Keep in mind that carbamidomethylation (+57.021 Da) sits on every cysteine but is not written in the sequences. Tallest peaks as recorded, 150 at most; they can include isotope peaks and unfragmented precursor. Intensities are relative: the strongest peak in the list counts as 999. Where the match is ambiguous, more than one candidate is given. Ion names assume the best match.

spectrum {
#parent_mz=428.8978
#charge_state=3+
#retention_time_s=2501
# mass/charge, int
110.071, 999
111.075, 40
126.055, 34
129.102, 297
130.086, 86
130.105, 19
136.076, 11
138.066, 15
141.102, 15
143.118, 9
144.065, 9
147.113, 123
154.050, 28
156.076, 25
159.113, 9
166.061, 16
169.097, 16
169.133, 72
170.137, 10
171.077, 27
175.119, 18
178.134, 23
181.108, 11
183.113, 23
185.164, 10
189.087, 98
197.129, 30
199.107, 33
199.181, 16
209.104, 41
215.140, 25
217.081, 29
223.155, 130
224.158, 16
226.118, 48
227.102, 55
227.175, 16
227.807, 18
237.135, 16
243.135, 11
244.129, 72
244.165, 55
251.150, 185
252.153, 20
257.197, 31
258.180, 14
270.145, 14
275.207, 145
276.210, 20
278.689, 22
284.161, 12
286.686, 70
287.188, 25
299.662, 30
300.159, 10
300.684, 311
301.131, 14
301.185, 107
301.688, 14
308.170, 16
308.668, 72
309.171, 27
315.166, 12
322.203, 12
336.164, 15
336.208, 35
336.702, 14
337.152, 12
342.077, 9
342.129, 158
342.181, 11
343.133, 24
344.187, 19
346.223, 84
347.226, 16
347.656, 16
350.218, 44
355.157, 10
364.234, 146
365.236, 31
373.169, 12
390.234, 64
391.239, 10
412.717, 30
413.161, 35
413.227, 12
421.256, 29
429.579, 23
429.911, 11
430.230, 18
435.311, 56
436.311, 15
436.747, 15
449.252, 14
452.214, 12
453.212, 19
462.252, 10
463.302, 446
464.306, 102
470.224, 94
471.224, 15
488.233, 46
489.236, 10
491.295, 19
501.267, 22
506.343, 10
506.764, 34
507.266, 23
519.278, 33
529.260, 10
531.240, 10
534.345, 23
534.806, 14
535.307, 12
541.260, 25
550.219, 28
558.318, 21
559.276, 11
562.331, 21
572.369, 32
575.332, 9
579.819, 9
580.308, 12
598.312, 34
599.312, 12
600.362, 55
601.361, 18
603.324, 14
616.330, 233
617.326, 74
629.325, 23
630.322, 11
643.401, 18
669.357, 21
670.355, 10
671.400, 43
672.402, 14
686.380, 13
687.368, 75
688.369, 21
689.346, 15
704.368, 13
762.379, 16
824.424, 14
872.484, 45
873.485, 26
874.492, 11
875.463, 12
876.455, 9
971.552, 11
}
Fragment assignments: 147.113 [y1 +K], 244.165 [y2 +P], 686.380 [y6], 872.484 [y8 +SV], 436.747 [y8++], 971.552 [y9 +V], 534.806 [y10++ +P], 217.081 [b2 +SE], 129.102 [y1-H2O], 130.086 [y1-NH3], 669.357 [y6-NH3], 189.087 [a2], 130.105 [y1-H2O isotope], 535.307 [y10++ isotope], 670.355 [y6-NH3 isotope], 873.485 [y8 isotope], 874.492 [y8 2nd isotope]
Possible identities:
  SEPVSVQKGEPK	highly likely
Mods: none
Formula: C55H93N15O20
Theoretical neutral mass: 1283.6721 Da
Mass error: -0.4 ppm
From protein: PDZ and LIM domain protein 5 (Pdlim5, Q8CI51)
Protein positions: 90-101
Species: Mus musculus
Neutral mass: 1283.672 Da
Order taken from the database: S1-E2, S5-V6, Q7-E10
Probably mixed in: HLLVHAPEDKK (3+, m/z 429.58): 251.150 [b2], 275.207 [y2], 364.234 [b3], 390.234 [y3], 463.302 [b4], 519.278 [y4], 600.362 [b5], 616.330 [y5], 671.400 [b6], 687.368 [y6], 824.424 [y7]

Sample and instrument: Organism(s): Mus musculus. The protein sample was treated with trypsin for digestion. Mass spectrometer: Orbitrap Exploris 480. Fragmentation method: HCD.